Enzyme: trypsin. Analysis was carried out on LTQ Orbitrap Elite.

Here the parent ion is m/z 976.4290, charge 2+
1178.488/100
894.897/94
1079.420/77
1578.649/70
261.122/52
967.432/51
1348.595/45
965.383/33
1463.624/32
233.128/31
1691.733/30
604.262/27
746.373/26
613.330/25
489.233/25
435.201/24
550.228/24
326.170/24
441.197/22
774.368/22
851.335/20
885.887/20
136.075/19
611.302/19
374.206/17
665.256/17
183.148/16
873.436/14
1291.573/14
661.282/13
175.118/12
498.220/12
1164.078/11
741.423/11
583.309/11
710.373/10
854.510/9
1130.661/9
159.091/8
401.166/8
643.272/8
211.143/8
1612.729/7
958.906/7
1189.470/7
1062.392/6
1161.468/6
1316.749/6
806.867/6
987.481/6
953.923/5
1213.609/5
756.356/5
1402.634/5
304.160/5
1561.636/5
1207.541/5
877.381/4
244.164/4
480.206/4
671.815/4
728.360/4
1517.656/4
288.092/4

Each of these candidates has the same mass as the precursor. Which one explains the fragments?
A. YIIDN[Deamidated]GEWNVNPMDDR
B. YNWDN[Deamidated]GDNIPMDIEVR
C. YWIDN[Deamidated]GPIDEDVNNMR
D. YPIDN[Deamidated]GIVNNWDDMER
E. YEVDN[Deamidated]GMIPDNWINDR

Candidate D: YPIDN[Deamidated]GIVNNWDDMER. Counting the matched b and y ions gives 2 for A, 2 for B, 3 for C, 25 for D and 2 for E.

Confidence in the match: confident, 99%
Marked peaks:
136.075 → imm. Y
159.091 → imm. W
175.118 → y1
183.148 → PI-CO internal
211.143 → PI internal
233.128 → a2
261.122 → b2
304.160 → y2
326.170 → PID internal
374.206 → b3
401.166 → IDN[Deamidated]G internal
435.201 → y3
441.197 → PIDN[Deamidated] internal
489.233 → b4
498.220 → PIDN[Deamidated]G internal
550.228 → y4
604.262 → b5
611.302 → PIDN[Deamidated]GI internal
643.272 → b6-H2O
661.282 → b6
665.256 → y5
746.373 → a7
756.356 → b7-H2O
774.368 → b7
851.335 → y6
873.436 → b8
885.887 → y15-H2O^2+
894.897 → y15^2+
965.383 → y7
987.481 → b9
1062.392 → y8-NH3
1079.420 → y8
1161.468 → y9-NH3
1178.488 → y9
1291.573 → y10
1348.595 → y11
1402.634 → b12
1463.624 → y12
1517.656 → b13
1578.649 → y13
1691.733 → y14